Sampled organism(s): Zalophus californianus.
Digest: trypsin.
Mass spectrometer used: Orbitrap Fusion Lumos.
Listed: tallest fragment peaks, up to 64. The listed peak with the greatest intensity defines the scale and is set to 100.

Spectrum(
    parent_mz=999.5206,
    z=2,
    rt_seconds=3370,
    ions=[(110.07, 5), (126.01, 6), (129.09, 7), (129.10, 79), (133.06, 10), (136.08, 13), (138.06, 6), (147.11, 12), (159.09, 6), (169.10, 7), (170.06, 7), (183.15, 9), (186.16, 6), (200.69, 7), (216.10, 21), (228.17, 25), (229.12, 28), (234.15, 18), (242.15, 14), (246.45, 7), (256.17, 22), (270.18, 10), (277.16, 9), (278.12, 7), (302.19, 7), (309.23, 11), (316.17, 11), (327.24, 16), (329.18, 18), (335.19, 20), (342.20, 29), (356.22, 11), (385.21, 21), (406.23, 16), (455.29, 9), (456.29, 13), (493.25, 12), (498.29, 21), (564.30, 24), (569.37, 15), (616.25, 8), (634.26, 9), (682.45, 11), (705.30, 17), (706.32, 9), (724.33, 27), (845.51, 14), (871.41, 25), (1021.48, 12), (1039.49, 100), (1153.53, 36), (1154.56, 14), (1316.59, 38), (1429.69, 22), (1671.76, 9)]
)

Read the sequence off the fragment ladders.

A neutral mass of 1997.027 Da follows from the precursor at m/z 999.5206 with charge 2+.

Start at 19.018 (water plus a proton) and follow the y series from the C-terminus:
y1 147.11: +128.09 = K
y2 234.15: +87.04 = S
y3 335.19: +101.04 = T
y4 406.23: +71.04 = A
y6 564.30: +158.07 = possibly A + S, or G + T
y7 724.33: +160.03 = C(+57.02)
y8 871.41: +147.08 = F
y10 1039.49: +168.08 = possibly A + P
y11 1153.53: +114.04 = N
y12 1316.59: +163.06 = Y
y13 1429.69: +113.10 = L/I
MH+ exceeds the last y ion by 568.34, corresponding to residues not identified by this step

The b-ion series, read from the N-terminus, with a start of 1.007 (one proton):
b2 228.17: +227.16 = possibly K + V
b3 327.24: +99.07 = V
b4 456.29: +129.05 = E
b5 569.37: +113.08 = L/I
b6 682.45: +113.08 = L/I
b7 845.51: +163.06 = Y

Partial sequence: [227.16 Da]VELLYN[168.08 Da]FC(+57.02)[158.07 Da]ATSK. Mass does not tell L from I, so L stands for either.

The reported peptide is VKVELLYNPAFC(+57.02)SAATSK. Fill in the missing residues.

227.16: VK, 227.163 by calculation
168.08: PA, 168.090 by calculation
158.07: SA, 158.069 by calculation
Its calculated mass is 1997.029 Da, and the precursor gives 1997.027.

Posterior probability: 99%
Fragment annotation: y1-18 = 129.10 | Imm-Y = 136.08 | y1 = 147.11 | int. PA = 169.10 | b2 = 228.17 | int. VE = 229.12 | y2 = 234.15 | int. LY = 277.16 | int. YN = 278.12 | b3-18 = 309.23 | int. PAF = 316.17 | b3 = 327.24 | y3 = 335.19 | int. VEL = 342.20 | int. ELL = 356.22 | y4 = 406.23 | int. VELL = 455.29 | b4 = 456.29 | y6 = 564.30 | b5 = 569.37 | int. PAFC(+57.02)SA = 634.26 | b6 = 682.45 | y7-18 = 706.32 | y7 = 724.33 | b7 = 845.51 | y8 = 871.41 | y10-18 = 1021.48 | y10 = 1039.49 | y11 = 1153.53 | y12 = 1316.59 | y13 = 1429.69